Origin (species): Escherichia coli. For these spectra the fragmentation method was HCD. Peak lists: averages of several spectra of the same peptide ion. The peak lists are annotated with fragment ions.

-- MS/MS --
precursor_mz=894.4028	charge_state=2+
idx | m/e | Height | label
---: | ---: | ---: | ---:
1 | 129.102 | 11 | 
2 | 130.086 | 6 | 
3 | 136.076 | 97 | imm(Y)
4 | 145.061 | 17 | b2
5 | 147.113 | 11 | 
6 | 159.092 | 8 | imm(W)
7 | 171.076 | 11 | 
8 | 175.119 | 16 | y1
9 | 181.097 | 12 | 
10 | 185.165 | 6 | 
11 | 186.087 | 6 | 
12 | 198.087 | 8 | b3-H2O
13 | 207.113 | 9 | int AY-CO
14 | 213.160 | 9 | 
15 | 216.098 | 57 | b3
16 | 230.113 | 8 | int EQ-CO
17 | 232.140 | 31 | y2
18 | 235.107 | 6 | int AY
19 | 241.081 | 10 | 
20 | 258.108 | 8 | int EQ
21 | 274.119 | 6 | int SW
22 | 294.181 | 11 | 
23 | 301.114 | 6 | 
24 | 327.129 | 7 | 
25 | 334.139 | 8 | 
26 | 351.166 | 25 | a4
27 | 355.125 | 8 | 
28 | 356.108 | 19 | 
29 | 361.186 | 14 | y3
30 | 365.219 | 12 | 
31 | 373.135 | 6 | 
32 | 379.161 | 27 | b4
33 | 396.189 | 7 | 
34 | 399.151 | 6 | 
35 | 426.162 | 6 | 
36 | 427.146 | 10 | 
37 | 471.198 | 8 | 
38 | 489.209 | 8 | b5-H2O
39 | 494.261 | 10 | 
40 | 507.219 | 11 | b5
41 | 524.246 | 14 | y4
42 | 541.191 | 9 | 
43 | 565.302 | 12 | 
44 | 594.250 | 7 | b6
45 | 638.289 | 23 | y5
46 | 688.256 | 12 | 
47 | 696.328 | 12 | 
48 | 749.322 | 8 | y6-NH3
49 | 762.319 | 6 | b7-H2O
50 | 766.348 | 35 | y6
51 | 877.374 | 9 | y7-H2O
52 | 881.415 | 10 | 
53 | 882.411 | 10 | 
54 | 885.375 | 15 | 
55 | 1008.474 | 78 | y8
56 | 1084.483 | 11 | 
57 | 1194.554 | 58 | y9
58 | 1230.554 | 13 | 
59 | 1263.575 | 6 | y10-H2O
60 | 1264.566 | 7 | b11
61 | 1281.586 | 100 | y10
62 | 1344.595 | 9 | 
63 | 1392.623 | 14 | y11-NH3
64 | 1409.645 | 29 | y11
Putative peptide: SGAYQSWIEQNYEGR (confidence 99%)
Elemental formula: C78H110N22O27
Calculated mass: 1786.7911 Da
Bond coverage: 12 of 14
Protein match: dTDP-glucose 4,6-dehydratase 1 (rfbB, P37759)
Protein's organism: Escherichia coli